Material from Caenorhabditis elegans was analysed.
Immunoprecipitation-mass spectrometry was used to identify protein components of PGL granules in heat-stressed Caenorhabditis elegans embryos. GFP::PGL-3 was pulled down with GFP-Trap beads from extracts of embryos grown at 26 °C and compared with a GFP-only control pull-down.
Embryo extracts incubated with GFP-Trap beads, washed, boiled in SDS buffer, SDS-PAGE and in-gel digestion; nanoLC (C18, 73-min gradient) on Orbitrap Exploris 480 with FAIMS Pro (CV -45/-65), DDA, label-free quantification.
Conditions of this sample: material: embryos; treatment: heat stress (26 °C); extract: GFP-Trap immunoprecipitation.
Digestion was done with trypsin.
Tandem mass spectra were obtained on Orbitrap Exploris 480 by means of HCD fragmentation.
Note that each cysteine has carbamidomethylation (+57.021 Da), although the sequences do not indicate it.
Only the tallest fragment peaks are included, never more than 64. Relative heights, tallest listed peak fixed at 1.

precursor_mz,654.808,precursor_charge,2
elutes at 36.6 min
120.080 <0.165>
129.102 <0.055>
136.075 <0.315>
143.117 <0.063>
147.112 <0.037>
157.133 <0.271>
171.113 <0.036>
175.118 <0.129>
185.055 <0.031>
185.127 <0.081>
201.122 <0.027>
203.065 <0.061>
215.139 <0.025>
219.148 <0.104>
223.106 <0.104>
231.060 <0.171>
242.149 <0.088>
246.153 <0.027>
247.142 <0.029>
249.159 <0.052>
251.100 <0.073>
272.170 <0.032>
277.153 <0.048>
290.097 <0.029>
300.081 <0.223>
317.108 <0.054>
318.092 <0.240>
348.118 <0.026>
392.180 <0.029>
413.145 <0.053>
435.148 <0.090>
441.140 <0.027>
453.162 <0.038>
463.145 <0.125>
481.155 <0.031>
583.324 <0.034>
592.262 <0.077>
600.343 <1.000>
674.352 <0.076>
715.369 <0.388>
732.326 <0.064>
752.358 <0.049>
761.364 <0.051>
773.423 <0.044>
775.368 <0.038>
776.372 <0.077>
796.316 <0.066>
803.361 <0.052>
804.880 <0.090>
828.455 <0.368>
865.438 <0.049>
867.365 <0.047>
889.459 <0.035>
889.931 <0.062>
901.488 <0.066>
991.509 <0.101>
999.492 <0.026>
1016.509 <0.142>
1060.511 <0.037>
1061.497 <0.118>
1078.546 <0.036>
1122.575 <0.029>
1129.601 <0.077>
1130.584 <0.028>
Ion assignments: 175.118 (y1), 600.343 (y5), 715.369 (y6), 828.455 (y7), 991.509 (y8), 1078.546 (y9), 231.060 (b2), 318.092 (b3), 481.155 (b4), 300.081 (b3-H2O), 463.145 (b4-H2O), 203.065 (a2), 290.097 (a3), 453.162 (a4), 223.106 (int SY-CO), 249.159 (int YL-CO), 251.100 (int SY), 277.153 (int YL), 392.180 (int YLD), 136.075 (Imm-Y)
Putative peptide: DDSYLDPTNIR, probability 99%
Elemental formula: C55H85N15O22
Protein match: Spectrin alpha chain (spc-1, Q21408)
Location: 615-625
Protein's organism: Caenorhabditis elegans
Precursor neutral mass: 1307.601 Da
Order not fixed by the main ion series: P7-I10